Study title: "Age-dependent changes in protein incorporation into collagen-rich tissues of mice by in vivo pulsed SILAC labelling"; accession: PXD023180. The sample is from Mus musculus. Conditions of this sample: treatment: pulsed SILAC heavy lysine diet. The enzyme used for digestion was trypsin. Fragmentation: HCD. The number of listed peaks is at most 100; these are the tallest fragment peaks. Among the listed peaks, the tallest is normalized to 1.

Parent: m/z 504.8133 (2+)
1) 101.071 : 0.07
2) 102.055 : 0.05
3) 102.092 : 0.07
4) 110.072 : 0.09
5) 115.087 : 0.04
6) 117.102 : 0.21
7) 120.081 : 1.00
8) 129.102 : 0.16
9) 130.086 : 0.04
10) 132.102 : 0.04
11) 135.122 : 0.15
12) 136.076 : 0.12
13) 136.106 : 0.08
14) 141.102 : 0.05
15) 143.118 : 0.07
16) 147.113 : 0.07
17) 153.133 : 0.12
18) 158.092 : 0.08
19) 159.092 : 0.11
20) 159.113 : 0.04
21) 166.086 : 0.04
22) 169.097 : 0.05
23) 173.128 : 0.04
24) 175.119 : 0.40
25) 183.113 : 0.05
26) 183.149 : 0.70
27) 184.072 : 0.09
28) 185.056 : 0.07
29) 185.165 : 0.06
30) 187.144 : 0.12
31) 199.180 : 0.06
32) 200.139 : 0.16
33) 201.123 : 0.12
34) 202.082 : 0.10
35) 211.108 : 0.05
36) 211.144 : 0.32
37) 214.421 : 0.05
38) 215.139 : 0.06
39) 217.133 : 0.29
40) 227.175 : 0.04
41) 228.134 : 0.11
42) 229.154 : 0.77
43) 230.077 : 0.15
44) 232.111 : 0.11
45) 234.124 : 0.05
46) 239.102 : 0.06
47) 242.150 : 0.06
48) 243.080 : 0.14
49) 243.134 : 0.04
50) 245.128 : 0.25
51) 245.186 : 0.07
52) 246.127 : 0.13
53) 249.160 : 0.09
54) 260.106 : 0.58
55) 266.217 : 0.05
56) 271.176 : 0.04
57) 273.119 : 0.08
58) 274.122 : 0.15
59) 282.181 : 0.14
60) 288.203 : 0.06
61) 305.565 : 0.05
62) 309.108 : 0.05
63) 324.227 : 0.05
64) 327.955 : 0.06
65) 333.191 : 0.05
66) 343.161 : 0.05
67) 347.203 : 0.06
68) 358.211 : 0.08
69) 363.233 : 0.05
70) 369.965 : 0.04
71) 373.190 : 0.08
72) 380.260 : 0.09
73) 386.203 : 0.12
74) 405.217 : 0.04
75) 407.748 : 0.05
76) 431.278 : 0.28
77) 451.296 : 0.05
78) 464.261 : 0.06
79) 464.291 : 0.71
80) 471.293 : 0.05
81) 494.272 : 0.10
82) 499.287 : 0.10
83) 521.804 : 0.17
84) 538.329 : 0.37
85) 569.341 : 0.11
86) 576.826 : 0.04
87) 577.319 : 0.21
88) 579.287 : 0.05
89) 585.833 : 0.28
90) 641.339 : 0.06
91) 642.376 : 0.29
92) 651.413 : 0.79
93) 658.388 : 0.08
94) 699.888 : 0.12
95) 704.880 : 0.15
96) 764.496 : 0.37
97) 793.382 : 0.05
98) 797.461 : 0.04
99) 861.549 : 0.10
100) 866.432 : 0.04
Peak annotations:
y1 153.133
y2 266.217
y3 380.260
y4 451.296
y5 538.329
y6 651.413
y7 764.496
y8 861.549
y8++ 431.278
b2 245.128
b3 358.211
b4 471.293
y1-H2O 135.122
y1-NH3 136.106
y3-NH3 363.233
a2 217.133
SAN internal 273.119
PIL internal 324.227
LSAN internal 386.203
Imm-F 120.081
Proposed peptides: {"FPILSANIK(+6.02)": "very strong"}
Mods: a heavy SILAC label on K9 | Calculated mass: 1007.6111 Da | Precursor mass error: +0.9 ppm | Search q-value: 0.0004